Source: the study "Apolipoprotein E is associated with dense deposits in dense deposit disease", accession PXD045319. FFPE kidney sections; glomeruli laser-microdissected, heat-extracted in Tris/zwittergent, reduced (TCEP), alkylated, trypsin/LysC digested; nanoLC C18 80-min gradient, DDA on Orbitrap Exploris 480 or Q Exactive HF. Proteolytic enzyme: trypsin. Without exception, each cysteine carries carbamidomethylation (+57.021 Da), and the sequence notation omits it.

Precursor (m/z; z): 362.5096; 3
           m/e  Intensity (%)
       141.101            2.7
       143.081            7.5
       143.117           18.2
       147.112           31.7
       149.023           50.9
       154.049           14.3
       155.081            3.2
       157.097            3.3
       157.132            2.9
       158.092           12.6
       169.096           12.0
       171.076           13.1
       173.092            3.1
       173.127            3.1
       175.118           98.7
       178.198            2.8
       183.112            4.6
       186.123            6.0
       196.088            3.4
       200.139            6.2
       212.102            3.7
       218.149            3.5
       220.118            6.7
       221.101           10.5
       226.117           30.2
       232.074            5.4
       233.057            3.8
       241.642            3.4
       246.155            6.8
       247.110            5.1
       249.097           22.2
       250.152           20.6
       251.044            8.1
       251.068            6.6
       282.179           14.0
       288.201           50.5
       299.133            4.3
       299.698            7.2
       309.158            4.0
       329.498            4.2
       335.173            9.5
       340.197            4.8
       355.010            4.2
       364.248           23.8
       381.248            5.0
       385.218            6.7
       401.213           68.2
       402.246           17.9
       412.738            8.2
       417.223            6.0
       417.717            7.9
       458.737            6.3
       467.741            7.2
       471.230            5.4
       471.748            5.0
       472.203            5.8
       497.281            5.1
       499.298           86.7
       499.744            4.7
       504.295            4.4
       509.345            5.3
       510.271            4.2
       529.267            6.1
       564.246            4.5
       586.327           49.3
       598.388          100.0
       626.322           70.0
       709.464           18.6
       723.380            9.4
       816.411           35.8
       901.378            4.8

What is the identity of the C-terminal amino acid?
Residue: arginine (R).

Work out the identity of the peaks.
175.118: y(1) +R, 288.201: y(2) +L, 402.246: y(3) +N, 499.298: y(4) +P, 250.152: y(4)++, 586.327: y(5) +S, 723.380: y(6) +H, 499.744: y(8)++ +M(ox)Q, 158.092: y(1)-NH3, 385.218: y(3)-NH3, 241.642: y(4)-NH3++, 417.223: y(7)-H2O++, 417.717: y(7)-NH3++, 467.741: y(8)-CH4SO++, 171.076: b(2)-CH4SO, 299.133: b(3)-CH4SO

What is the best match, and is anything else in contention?
SM(ox)QHSPNLR, probability 99%

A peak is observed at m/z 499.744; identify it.
m/z 499.744 is identified as y(8)++, representing the last 8 residues (MQHSPNLR), charge 2+.

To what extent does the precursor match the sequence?
The theoretical m/z is 362.5101, which gives an error of -1.3 ppm.

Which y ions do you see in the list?
y1, y2, y3, y4, y5, y6 and y8.

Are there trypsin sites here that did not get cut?
Zero missed sites.